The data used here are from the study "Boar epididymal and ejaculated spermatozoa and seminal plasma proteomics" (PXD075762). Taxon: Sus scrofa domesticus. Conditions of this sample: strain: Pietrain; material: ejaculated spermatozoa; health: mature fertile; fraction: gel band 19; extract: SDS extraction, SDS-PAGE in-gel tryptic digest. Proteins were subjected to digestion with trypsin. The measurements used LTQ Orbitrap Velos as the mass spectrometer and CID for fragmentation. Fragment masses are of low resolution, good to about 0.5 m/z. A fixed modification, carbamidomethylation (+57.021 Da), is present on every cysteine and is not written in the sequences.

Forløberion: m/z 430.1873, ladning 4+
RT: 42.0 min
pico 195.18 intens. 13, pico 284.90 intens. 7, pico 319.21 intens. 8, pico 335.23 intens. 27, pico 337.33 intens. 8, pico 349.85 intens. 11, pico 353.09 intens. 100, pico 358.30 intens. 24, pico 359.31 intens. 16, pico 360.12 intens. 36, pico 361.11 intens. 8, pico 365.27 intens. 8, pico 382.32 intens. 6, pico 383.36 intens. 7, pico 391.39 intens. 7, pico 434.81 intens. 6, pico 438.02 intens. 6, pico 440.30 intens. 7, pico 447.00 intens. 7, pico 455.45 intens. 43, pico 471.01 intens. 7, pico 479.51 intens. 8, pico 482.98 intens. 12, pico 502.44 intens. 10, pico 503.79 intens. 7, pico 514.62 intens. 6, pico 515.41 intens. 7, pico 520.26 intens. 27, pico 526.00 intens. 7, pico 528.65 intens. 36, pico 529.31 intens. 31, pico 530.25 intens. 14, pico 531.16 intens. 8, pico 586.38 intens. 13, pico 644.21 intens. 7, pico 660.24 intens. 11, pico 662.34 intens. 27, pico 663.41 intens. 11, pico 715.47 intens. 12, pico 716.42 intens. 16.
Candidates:
1) (+27.99)-NEKFDFGHWGHCR 0.85
Modified residues: formylation on the N-terminus; Elemental formula: C76H100N24O21S; Calculated mass: 1716.7216 Da; Precursor mass error: -0.9 ppm; Order taken from the database: N1-K3, F4-D5, G7-H8, G10-H11, C12-R13
Fragment annotation:
ion	m/z
y2	335.23
y8^3+	353.09
y5^2+	358.30
b3-H2O	382.32
b3-NH3	383.36
y7^2+	455.45
b8^2+	502.44
y8^2+	528.65
y4	529.31
y4 13C	530.25
y9^2+ or b9-H2O^2+	586.38
y10^2+	660.24
b5	662.34
b5 13C	663.41
y5	715.47